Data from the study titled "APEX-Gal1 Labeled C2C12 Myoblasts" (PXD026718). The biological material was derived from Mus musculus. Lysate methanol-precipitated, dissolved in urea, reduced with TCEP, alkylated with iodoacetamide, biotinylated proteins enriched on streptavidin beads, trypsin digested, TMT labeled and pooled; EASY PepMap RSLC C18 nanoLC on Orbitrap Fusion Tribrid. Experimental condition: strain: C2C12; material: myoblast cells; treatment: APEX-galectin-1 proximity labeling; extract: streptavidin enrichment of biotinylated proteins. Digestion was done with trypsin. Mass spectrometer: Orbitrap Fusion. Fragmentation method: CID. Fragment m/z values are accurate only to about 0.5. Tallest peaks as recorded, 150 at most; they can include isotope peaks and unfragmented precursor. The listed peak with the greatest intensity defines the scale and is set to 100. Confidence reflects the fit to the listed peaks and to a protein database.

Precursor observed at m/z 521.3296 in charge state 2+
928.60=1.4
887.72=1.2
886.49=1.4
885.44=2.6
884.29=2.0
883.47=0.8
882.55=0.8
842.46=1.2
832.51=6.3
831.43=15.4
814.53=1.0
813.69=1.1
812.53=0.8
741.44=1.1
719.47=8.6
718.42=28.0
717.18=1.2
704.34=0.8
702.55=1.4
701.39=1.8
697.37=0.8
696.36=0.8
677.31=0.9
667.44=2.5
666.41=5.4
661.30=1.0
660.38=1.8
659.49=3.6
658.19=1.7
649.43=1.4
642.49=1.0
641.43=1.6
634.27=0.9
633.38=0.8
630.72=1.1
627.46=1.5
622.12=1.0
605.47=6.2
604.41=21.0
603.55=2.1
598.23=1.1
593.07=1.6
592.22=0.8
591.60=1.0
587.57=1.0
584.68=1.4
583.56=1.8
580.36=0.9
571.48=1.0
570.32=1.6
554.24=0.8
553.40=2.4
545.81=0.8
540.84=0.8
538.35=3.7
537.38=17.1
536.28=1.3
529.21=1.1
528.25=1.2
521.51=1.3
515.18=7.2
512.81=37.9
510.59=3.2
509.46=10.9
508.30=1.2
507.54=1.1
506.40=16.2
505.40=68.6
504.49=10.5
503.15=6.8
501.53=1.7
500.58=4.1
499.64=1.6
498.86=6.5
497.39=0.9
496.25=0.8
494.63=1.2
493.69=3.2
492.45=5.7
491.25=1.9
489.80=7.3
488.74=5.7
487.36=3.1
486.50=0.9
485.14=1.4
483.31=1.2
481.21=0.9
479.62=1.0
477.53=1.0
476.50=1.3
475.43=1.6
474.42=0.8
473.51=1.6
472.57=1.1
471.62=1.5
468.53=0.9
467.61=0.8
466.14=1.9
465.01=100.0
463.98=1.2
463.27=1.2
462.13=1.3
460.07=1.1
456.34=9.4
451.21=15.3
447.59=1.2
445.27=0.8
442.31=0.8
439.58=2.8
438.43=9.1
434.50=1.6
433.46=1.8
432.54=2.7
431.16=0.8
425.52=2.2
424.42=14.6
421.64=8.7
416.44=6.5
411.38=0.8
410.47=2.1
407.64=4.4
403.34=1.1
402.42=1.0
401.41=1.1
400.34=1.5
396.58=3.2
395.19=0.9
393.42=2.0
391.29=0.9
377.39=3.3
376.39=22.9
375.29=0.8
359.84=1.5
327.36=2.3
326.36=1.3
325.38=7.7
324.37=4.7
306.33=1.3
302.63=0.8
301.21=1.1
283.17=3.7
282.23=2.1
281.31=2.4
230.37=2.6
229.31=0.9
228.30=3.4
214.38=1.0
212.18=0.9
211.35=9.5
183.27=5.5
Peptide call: IPLNVEK(+229.16) (almost certain, 99%)
Share of listed intensity explained: 60% | Protein match: Acetyl-CoA carboxylase 1 (Acaca, Q5SWU9) | Species: Mus musculus | Order not shown by the fragments: none
Annotated peaks:
183.27	a2
211.35	b2
324.37	b3
376.39	y1
377.39	y1 13C
438.43	b4
439.58	b4 13C
465.01	y6++
487.36	y2-H2O
505.40	y2
506.40	y2 13C
509.46	a5
512.81	precursor-H2O++
537.38	b5
538.35	b5 13C
604.41	y3
605.47	y3 13C
666.41	b6
667.44	b6 13C
718.42	y4
719.47	y4 13C
831.43	y5
832.51	y5 13C